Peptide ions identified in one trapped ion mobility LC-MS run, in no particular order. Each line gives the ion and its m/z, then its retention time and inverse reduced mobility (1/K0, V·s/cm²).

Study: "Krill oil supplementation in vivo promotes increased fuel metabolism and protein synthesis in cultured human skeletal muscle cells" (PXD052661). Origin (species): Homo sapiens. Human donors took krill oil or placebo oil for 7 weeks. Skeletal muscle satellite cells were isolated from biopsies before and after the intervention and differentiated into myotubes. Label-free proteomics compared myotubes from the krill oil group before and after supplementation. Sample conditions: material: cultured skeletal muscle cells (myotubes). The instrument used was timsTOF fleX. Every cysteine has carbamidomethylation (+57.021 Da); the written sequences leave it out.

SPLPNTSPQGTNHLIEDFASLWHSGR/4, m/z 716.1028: 47.1 min, 1/K0 0.869
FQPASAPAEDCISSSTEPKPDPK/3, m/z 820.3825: 19.3 min, 1/K0 0.895
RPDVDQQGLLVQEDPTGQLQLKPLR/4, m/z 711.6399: 32.9 min, 1/K0 0.875
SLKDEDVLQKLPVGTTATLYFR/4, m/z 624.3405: 40.3 min, 1/K0 0.859
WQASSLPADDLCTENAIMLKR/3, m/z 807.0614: 34.1 min, 1/K0 0.916
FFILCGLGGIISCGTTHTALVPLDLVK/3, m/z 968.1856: 59.8 min, 1/K0 0.968
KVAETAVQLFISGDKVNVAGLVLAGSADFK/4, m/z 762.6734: 53.7 min, 1/K0 0.936
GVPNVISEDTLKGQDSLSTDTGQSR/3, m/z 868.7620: 27.8 min, 1/K0 0.896
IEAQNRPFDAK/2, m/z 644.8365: 10.2 min, 1/K0 0.881
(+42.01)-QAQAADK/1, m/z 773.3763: 4.3 min, 1/K0 1.126
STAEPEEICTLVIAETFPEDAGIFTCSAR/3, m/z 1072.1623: 57.1 min, 1/K0 0.979
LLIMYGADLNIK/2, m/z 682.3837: 40.9 min, 1/K0 0.922
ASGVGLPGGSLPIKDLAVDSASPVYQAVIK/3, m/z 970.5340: 48.7 min, 1/K0 0.940
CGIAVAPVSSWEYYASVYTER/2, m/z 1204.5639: 49.0 min, 1/K0 1.167
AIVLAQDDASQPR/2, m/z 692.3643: 17.5 min, 1/K0 0.905
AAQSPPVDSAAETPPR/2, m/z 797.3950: 14.0 min, 1/K0 0.925
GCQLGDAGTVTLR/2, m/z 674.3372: 20.7 min, 1/K0 0.889
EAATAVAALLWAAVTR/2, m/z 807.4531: 59.6 min, 1/K0 1.031
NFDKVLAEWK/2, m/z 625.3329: 27.8 min, 1/K0 0.900
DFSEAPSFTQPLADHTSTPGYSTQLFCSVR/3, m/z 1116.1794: 43.5 min, 1/K0 0.999
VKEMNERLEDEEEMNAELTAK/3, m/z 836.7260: 20.6 min, 1/K0 0.888
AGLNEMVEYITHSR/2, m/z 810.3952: 37.2 min, 1/K0 1.012
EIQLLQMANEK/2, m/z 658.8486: 31.2 min, 1/K0 0.879
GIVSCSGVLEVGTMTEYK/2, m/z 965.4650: 35.4 min, 1/K0 1.056
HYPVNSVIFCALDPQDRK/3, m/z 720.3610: 31.6 min, 1/K0 0.925
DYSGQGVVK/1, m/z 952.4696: 10.5 min, 1/K0 1.266
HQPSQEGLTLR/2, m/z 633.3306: 11.4 min, 1/K0 0.867
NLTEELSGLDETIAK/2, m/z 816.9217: 38.0 min, 1/K0 0.973
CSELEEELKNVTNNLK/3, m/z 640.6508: 35.8 min, 1/K0 0.858
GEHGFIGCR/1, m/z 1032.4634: 9.0 min, 1/K0 1.271
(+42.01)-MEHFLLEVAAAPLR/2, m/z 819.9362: 57.9 min, 1/K0 0.979
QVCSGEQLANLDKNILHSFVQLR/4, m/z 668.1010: 43.5 min, 1/K0 0.861
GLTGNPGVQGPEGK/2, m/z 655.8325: 22.5 min, 1/K0 0.875
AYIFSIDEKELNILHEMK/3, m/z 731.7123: 42.4 min, 1/K0 0.926
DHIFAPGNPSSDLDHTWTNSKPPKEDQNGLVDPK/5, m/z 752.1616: 26.5 min, 1/K0 0.931
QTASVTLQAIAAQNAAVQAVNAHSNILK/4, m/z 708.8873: 41.7 min, 1/K0 0.896
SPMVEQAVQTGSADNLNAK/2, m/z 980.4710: 21.9 min, 1/K0 1.046
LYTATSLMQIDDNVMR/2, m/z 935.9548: 40.0 min, 1/K0 1.042
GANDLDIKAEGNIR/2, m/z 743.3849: 17.1 min, 1/K0 0.984
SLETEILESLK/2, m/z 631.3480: 44.3 min, 1/K0 0.900
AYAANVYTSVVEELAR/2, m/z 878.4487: 44.9 min, 1/K0 0.999
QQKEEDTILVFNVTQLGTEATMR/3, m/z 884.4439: 44.4 min, 1/K0 0.934
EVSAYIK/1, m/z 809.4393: 13.0 min, 1/K0 1.196
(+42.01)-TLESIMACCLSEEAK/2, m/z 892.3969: 51.6 min, 1/K0 1.056
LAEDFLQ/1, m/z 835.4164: 31.0 min, 1/K0 1.201
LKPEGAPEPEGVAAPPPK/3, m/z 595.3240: 16.1 min, 1/K0 0.864